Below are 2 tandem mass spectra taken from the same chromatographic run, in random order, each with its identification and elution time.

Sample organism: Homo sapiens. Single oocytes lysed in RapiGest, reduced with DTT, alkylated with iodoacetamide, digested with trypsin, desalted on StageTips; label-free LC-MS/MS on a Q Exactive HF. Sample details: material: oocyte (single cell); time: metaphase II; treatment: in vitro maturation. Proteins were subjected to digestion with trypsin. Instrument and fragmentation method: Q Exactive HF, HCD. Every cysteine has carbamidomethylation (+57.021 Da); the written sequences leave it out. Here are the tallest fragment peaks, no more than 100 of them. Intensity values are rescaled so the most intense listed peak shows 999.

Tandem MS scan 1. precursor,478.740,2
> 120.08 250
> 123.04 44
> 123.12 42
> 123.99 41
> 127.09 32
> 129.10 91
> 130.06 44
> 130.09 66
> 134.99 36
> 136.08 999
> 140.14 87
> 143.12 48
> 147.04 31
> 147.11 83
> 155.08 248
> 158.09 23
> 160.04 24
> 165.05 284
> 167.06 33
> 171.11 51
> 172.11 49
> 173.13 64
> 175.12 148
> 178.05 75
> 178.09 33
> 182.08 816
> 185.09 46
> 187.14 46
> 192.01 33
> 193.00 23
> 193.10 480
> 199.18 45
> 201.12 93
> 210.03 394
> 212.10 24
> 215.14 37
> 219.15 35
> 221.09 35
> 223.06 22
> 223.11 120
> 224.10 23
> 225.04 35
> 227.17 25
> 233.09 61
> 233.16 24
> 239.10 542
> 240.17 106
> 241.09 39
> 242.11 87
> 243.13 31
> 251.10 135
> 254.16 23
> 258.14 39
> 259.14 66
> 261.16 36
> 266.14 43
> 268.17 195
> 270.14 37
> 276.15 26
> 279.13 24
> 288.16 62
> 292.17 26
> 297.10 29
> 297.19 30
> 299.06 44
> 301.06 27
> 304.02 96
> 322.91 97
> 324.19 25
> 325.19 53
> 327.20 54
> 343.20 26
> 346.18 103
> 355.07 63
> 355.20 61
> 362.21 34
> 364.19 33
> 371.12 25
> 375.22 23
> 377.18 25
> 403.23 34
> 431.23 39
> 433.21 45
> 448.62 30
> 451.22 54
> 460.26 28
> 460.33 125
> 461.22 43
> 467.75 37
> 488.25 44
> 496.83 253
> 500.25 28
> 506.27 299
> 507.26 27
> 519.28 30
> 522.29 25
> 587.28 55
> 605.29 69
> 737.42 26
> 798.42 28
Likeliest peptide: YSLSPGIGY [almost certain]
Annotation: 182.08 [y1]; 239.10 [y2]; 506.27 [y5]; 251.10 [b2]; 364.19 [b3]; 451.22 [b4]; 605.29 [b6]; 221.09 [y2-H2O]; 233.09 [b2-H2O]; 346.18 [b3-H2O]; 433.21 [b4-H2O]; 587.28 [b6-H2O]; 223.11 [a2]; 224.10 [int SPG-H2O]; 242.11 [int SPG]; 268.17 [int PGI]; 270.14 [int SLS-H2O]; 288.16 [int SLS]; 325.19 [int PGIG]; 355.20 [int LSPG]; 136.08 [imm. Y]
RT (min): 48.9

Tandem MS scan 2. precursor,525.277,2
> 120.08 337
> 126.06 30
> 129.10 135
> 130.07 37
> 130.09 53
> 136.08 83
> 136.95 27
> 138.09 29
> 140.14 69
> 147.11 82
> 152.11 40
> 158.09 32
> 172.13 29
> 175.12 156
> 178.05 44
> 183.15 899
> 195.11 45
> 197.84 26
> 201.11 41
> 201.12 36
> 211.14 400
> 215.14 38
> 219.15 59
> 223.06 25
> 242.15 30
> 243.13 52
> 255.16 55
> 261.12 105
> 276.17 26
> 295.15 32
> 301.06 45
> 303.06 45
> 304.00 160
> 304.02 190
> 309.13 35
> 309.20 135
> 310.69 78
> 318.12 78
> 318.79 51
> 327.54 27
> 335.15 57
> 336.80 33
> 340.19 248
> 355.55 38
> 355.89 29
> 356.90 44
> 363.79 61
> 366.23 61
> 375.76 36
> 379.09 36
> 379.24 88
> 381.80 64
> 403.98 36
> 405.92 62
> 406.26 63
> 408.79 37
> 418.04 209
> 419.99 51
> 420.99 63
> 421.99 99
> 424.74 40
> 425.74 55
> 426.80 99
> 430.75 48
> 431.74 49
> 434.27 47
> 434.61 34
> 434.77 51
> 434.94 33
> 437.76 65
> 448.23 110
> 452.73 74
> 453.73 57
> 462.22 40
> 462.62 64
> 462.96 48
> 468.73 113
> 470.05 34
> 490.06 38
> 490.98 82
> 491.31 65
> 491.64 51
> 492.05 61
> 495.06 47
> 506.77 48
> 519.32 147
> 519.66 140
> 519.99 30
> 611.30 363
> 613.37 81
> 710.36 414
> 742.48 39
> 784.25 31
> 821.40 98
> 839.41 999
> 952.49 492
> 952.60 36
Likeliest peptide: PLEVYLCR [almost certain]
Annotation: 175.12 [y1]; 335.15 [y2]; 448.23 [y3]; 611.30 [y4]; 710.36 [y5]; 839.41 [y6]; 952.49 [y7]; 211.14 [b2]; 340.19 [b3]; 158.09 [y1-NH3]; 318.12 [y2-NH3]; 821.40 [y6-H2O]; 183.15 [a2]; 215.14 [int LE-CO]; 243.13 [int LE]; 136.08 [imm. Y]
RT (min): 83.9